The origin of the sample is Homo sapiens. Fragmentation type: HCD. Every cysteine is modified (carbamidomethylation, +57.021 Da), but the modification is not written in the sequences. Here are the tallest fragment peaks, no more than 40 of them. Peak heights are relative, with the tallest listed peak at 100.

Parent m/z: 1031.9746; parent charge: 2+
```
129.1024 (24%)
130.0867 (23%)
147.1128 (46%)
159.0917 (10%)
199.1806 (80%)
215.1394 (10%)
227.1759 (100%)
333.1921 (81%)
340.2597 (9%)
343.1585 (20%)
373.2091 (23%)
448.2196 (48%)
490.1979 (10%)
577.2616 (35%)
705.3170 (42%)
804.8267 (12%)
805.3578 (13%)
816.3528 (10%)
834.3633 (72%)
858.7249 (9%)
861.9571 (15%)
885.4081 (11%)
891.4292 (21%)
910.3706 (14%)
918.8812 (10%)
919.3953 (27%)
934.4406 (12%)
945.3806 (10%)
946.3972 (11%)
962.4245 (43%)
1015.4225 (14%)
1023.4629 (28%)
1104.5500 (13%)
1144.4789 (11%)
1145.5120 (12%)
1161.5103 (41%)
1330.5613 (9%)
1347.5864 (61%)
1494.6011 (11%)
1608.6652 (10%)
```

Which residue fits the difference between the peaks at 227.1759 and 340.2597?
The step is 113.0838; leucine or isoleucine (L/I) has residue mass 113.0841 and matches it.

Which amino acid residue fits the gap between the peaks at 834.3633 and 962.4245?
The spacing of 128.0612 matches glutamine (Q), whose residue mass is 128.0586.

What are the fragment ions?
[(147.1128, "y1"), (333.1921, "y2"), (448.2196, "y3"), (577.2616, "y4"), (705.3170, "y5"), (834.3633, "y6"), (962.4245, "y7"), (1161.5103, "y9"), (1347.5864, "y11"), (1494.6011, "y12"), (1608.6652, "y13"), (804.8267, "y13^2"), (918.8812, "y15^2"), (227.1759, "b2"), (340.2597, "b3"), (129.1024, "y1-H2O"), (130.0867, "y1-NH3"), (816.3528, "y6-H2O"), (945.3806, "y7-NH3"), (1144.4789, "y9-NH3"), (1330.5613, "y11-NH3"), (910.3706, "y15-NH3^2"), (885.4081, "b8-NH3"), (199.1806, "a2"), (1023.4629, "precursor-NH3^2"), (343.1585, "LDN internal"), (490.1979, "LDNM[Oxidation] internal"), (159.0917, "imm(W)")]

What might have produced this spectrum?
LILDNM[Oxidation]GEQAQEQEDWK, probability 99%